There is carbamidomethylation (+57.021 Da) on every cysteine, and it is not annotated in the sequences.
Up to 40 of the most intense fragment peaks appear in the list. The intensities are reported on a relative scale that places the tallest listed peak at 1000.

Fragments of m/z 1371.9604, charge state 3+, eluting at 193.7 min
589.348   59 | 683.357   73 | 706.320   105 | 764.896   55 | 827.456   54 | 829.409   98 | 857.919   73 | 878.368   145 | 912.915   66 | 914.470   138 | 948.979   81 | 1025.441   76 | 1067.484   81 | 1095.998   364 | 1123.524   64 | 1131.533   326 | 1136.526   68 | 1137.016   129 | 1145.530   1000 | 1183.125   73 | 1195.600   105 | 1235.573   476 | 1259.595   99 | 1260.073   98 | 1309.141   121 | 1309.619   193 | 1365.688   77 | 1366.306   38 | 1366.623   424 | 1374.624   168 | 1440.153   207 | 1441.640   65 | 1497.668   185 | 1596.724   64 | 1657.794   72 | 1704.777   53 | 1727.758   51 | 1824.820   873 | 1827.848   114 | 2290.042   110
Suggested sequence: TRAFITHSGSHGIYEGICNGVPM[+15.9949]VM[+15.9949]MPLFGDQMDNAK, 65% or TRAFITHSGSHGIYEGICNGVP[+15.9949]M[+15.9949]VMMPLFGDQMDNAK, 20%
The site of the modification is ambiguous.
Identified fragments (best match):
- y11, 1235.573
- y12, 1366.623
- b26^2, 1440.153
- b25^2, 1374.624
- y8, 878.368
- b8, 914.470
- y6, 706.320
- b11, 1195.600
- b15^2, 829.409
- b13, 1365.688
- y9, 1025.441
- b16^2, 857.919
- b13^2, 683.357
- b15, 1657.794
- b5, 589.348
- b14^2, 764.896
- b7, 827.456
- b31^2, 1704.777
- precursor-17^3, 1366.306

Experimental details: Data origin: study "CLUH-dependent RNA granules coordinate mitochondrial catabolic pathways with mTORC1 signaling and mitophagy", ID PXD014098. Organism of origin: Mus musculus. The study asks how the mRNA-binding protein CLUH organises mitochondrial metabolism in liver cells in response to nutrients. Label-free proteomics compared primary hepatocytes from liver-specific Cluh knockout mice and wild-type littermates, under basal glucose-rich medium and after 2 h of HBSS starvation. Conditions of this sample: material: primary hepatocytes; genotype: liver-specific Cluh knockout. enzyme=trypsin. Measured on Q Exactive (HCD).